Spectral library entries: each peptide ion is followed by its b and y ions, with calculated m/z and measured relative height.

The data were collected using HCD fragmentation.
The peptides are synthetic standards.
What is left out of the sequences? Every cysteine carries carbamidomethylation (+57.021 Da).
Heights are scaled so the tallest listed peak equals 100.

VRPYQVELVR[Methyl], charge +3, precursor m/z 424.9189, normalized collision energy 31
189.135 / 45% <y1>; 201.147 / 2% <y3 2+>; 256.177 / 22% <b2>; 288.203 / 28% <y2>; 322.679 / 26% <b5 2+>
353.230 / 2% <b3>; 372.214 / 3% <b6 2+>; 401.287 / 68% <y3>; 516.293 / 53% <b4>; 530.330 / 100% <y4>
587.341 / 3% <y9 2+>; 629.398 / 63% <y5>; 644.352 / 74% <b5>; 743.420 / 12% <b6>; 757.457 / 1% <y6>
872.462 / 6% <b7>

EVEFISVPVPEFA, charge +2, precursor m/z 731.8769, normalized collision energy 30
229.118 / 8% <b2>; 237.123 / 30% <y2>; 358.161 / 18% <b3>; 366.166 / 4% <y3>; 463.219 / 100% <y4>
505.229 / 19% <b4>; 618.313 / 12% <b5>; 659.340 / 19% <y6>; 705.345 / 6% <b6>; 758.408 / 7% <y7>
804.414 / 5% <b7>

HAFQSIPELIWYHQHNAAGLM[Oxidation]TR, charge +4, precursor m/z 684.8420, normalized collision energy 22
512.267 / 11% <b9 2+>; 571.262 / 22% <b5>; 684.346 / 89% <b6>; 691.674 / 22% <b17 3+>; 707.836 / 22% <y12 2+>
800.875 / 44% <y13 2+>; 843.422 / 22% <y21 3+>; 857.418 / 22% <y14 2+>; 913.960 / 22% <y15 2+>; 1027.007 / 100% <y17 2+>

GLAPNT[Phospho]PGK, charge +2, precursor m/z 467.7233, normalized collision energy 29
147.113 / 7% <y1>; 171.113 / 78% <b2>; 204.134 / 2% <y2>; 242.150 / 16% <b3>; 301.187 / 27% <y3>
347.152 / 57% <y6 2+>; 382.671 / 29% <y7 2+>; 482.201 / 2% <y4>; 596.244 / 10% <y5>; 693.297 / 100% <y6>
764.334 / 47% <y7>